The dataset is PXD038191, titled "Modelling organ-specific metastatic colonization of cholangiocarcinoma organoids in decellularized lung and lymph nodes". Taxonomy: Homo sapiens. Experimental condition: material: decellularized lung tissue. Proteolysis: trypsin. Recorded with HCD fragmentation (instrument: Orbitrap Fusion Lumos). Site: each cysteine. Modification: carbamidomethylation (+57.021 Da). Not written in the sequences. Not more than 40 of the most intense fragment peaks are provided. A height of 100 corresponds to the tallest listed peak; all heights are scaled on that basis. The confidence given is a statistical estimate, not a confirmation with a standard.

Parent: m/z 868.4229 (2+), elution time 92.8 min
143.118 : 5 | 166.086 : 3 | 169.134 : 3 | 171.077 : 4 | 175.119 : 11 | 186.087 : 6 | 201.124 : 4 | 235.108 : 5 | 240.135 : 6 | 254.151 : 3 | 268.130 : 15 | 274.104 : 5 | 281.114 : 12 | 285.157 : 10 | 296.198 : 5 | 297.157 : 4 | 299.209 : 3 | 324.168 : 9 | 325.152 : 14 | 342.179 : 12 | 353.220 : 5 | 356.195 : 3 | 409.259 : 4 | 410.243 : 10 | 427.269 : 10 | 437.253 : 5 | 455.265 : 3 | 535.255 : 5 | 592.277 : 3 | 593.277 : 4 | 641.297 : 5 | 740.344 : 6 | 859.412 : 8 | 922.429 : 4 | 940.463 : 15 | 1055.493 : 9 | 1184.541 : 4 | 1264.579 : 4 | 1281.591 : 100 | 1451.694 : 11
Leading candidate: QGVGIPEDSIFTMADR, almost certain, 99%
Modified residues: none | Elemental formula: C74H118N20O26S | Calculated monoisotopic mass: 1734.8247 Da | Precursor error: +3.8 ppm | Bond coverage: 10 of 15 | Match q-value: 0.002 | Source protein: Protein AMBP (AMBP, P02760) | Protein positions: 170-185 | Species: Homo sapiens | Precursor neutral mass: 1734.831 Da | Cleavage: one end was not made by the enzyme | Order not shown by the fragments: Q1-G2, S9-I10, T12-D15
Annotation: 175.119: y1 +R; 593.277: y5; 740.344: y6 +F; 940.463: y8 +SI; 1055.493: y9 +D; 1184.541: y10 +E; 1281.591: y11 +P; 641.297: y11(2+); 1451.694: y13 +GI; 186.087: b2 +QG; 285.157: b3 +V; 342.179: b4 +G; 455.265: b5 +I; 1264.579: y11-NH3; 268.130: b3-NH3; 324.168: b4-H2O; 325.152: b4-NH3; 437.253: b5-H2O; 427.269: a5; 859.412: parent-H2O(2+); 201.124: int. SI